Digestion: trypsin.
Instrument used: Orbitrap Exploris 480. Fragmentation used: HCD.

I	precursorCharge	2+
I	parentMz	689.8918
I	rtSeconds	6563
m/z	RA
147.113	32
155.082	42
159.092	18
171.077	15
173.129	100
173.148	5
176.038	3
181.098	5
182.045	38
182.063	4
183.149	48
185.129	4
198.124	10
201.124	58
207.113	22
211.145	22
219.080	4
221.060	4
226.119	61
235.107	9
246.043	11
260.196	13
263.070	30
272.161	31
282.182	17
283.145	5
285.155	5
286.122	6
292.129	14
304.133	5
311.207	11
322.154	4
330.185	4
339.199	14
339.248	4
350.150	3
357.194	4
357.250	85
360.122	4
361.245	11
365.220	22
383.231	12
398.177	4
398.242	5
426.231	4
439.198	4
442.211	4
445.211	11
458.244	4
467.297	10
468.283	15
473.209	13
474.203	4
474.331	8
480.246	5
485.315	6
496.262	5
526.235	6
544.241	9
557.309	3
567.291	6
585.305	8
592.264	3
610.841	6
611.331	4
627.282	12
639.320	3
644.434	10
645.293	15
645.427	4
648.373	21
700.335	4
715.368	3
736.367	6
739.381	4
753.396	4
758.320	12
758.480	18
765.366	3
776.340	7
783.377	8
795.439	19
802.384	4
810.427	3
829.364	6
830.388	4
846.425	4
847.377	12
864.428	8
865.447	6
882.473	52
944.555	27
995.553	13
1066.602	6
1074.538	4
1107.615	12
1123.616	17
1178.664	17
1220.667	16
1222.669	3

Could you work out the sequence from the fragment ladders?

The precursor at m/z 689.8918, charge 2+, has a neutral mass of 1377.769 Da.

y series | from C-terminus | start H2O + H+ (19.018):
y1 147.113: +128.095 = K
y2 260.196: +113.083 = L/I
y3 361.245: +101.049 = T
y4 474.331: +113.086 = L/I
y6 644.434: +170.103 = a gap consistent with A + V, or G + L/I
y7 758.480: +114.046 = N
y8 944.555: +186.075 = W
y9 1107.615: +163.060 = Y
y10 1178.664: +71.049 = A
Taking the last y ion from MH+ leaves 200.11 = a gap consistent with L/I + S, or T + V

Series: b; read from: N-terminus; start: a proton (1.007):
b2 201.124: +200.117 = a gap consistent with L/I + S, or T + V
b3 272.161: +71.037 = A

These singly charged ions give only part of the sequence: <200.117>AYWN<170.103>LTLK. Each L may be isoleucine.

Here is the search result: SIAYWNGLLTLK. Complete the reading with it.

200.117 = SI (calculated 200.116)
170.103 = GL (calculated 170.106)
Its calculated mass is 1377.766 Da, and the precursor gives 1377.769.

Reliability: very high
Peaks accounted for: y1 at 147.113, y2 at 260.196, y3 at 361.245, y4 at 474.331, y6 at 644.434, y7 at 758.480, y8 at 944.555, y9 at 1107.615, y10 at 1178.664, b2 at 201.124, b3 at 272.161, a2 at 173.129, internal NGL at 285.155, internal NGLL at 398.242, imm. W at 159.092
Probable second peptide in the scan: DM(+15.99)PIATMAPGALSFYQPLK, charge 3, m/z 689.68; its peaks: b2 at 263.070, y3 at 357.250, b3 at 360.122, b4 at 473.209, b5 at 544.241, b6 at 645.293, y5 at 648.373, y6 at 795.439, y7 at 882.473, y8 at 995.553, y9 at 1066.602, y10 at 1123.616, y11 at 1220.667